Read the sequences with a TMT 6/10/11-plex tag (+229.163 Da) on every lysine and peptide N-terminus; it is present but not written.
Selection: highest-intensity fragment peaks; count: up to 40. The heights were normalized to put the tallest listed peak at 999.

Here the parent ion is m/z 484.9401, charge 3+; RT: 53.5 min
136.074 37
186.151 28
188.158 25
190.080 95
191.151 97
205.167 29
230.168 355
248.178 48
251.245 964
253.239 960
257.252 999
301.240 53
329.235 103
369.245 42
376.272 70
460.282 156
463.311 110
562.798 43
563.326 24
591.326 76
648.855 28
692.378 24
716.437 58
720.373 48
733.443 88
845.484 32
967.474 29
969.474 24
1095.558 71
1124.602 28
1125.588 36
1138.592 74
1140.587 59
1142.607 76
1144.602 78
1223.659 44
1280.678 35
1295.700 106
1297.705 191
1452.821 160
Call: VMMEGGRSK
Conf.: 99%
Modifications: only the fixed ones | Theoretical neutral mass: 1451.7994 Da | Mass error: -0.7 ppm | Backbone bonds with an ion: 6 of 8 | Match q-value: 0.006
Fragment ions:
301.240 a1
329.235 b1
376.272 y1
460.282 b2
463.311 y2
562.798 y8 2+
563.326 a3
591.326 b3
716.437 y5-NH3
720.373 b4
733.443 y5
845.484 y6-NH3
1124.602 y8
1452.821 parent

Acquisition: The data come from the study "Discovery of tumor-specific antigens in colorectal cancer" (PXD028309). Species of origin: Homo sapiens. Sample details: material: cells; strain: RKO; clinical group: colorectal carcinoma; extract: MHC class I immunoprecipitation (W6/32); tmt channels: four technical replicates of one cell line (126-129). Digested with trypsin. The mass spectrometer was Orbitrap Exploris 480.